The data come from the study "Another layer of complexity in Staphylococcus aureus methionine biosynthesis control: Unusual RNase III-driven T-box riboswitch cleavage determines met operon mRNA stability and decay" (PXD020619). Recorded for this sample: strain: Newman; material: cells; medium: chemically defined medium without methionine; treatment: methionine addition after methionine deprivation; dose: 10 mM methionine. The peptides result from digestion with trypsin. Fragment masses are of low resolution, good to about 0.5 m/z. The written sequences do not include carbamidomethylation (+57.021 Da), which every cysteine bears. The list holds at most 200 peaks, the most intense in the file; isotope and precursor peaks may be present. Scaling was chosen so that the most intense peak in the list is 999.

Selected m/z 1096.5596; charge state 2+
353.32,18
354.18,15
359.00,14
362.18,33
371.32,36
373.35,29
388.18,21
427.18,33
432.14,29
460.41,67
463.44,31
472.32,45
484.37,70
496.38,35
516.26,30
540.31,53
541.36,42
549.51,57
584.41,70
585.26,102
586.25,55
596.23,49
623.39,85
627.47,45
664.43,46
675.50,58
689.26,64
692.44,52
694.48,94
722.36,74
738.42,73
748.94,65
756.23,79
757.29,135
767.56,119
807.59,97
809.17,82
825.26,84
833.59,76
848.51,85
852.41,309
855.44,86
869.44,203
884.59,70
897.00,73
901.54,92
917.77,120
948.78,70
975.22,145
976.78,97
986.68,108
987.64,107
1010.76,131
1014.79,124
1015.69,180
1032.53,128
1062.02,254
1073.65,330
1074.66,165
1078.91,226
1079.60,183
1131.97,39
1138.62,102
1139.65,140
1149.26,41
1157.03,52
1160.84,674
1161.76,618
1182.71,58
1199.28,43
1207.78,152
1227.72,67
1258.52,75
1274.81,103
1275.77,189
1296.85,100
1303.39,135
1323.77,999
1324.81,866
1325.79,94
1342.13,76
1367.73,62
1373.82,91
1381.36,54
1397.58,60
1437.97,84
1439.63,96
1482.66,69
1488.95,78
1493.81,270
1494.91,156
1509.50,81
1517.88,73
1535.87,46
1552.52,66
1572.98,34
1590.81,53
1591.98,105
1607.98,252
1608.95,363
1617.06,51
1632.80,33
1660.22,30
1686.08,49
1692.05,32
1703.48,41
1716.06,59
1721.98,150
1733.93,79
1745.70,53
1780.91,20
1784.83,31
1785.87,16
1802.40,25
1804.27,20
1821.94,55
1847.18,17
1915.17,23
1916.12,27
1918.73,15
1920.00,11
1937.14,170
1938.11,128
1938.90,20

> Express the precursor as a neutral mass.
The value is 2191.105 Da, the product of (m/z − 1.00728) and 2.

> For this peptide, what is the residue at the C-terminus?
Residue: lysine (K).

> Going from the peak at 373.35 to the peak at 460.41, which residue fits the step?
Here the gap is 87.06, a match for serine (S) with its residue mass of 87.03.

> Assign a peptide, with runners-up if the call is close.
DNELLNGIYSSSYIYSLLK 0.99

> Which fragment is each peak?
y11 (1323.77), y11 isotope (1324.81), y10 (1160.84), y10 isotope (1161.76), y9 (1073.65), b8-NH3 (852.41), y13 (1493.81), y14 (1607.98), b8 (869.44), b12-H2O (1275.77), y9 isotope (1074.66), y13 isotope (1494.91), b9 (1032.53), y16 2+ (917.77), y8 (986.68), b5 (585.26), b13-NH3 (1439.63), y5 (623.39), b7 (756.23), b7-H2O (738.42), y4 (460.41), y14-NH3 (1590.81), b4 (472.32), y3 (373.35)

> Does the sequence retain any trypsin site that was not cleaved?
Missed cleavages: none.

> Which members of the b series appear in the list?
b4, b5, b7, b8 and b9.

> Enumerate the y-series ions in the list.
y3, y4, y5, y8, y9, y10, y11, y13, y14 and y16.

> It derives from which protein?
Uncharacterized protein (NWMN_0335, A0A0H3KEA1), residues 157 to 175.